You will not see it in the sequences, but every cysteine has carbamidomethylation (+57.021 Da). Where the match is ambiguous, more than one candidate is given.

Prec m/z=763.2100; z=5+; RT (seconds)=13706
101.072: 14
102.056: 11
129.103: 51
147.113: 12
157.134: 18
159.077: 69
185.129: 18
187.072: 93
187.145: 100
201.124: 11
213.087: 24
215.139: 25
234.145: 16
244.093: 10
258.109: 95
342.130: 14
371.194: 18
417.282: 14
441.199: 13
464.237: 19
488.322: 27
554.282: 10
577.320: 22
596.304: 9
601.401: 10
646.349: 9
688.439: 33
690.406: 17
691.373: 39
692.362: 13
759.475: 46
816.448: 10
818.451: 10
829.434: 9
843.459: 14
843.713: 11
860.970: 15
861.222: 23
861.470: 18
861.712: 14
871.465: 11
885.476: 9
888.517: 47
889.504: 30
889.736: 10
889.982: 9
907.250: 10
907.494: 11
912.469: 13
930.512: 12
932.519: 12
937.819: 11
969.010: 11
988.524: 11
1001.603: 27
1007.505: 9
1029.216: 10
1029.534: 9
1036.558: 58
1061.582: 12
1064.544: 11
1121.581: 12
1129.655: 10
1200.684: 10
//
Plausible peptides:
  DAALATALGDKKSLEGDLEDLKDQ(+0.98)IAQLEASLAAAKK	45%
  DAALATALGDKKSLEGDLEDLKDQIAQLEASLAAAKK as its M+1 isotope	40%
The extra dalton could be deamidation or an isotope peak.
Protein: Lamin-B1 (LMNB1, P20700) | Position in protein: 146-182 | Protein's organism: Homo sapiens | Observed mass: 3811.014 Da
Annotation, taking the likeliest candidate: 258.109 (b3), 187.072 (b2), 159.077 (a2), 129.103 (y1-18), 888.517 (y9), 759.475 (y8), 688.439 (y7), 488.322 (y5), 1001.603 (y10), 371.194 (b4), 157.134 (int. AL-28), 185.129 (int. AL), 101.072 (immonium Q), 417.282 (y4), 147.113 (y1), 201.124 (int. SL), 102.056 (immonium E), 937.819 (b27(3+)), 601.401 (y6), 1129.655 (y11), 1029.216 (y29(3+)), 1200.684 (y12), 596.304 (b7-18), 885.476 (b18(2+)), 1007.505 (b20(2+))
Likely co-fragmented peptide: TLPDEVLTKEVEELILTESK, 3+, precursor 762.75. Ions: 215.139 (b2), 234.145 (y2), 464.237 (y4), 577.320 (y5), 690.406 (y6), 1061.582 (y9)

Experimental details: This sample is of Homo sapiens origin. Peptides were generated by digestion with trypsin. The fragmentation method was HCD.